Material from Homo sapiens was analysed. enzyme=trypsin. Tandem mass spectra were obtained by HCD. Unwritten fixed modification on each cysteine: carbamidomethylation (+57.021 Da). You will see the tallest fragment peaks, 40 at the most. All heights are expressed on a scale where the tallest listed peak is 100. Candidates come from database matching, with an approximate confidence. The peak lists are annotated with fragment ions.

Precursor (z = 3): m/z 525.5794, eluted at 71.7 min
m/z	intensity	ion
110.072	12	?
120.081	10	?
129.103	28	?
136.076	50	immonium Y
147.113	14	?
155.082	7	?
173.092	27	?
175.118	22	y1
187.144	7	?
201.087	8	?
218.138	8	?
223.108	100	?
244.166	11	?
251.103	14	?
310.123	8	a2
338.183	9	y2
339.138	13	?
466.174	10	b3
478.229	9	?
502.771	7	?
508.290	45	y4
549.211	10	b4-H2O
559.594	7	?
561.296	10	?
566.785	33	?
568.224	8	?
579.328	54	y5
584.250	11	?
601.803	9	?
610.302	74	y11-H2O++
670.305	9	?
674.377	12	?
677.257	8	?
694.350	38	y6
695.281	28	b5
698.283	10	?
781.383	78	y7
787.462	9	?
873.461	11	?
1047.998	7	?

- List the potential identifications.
  [+43.0058]-MYQTQVSDAGLYR (0.99)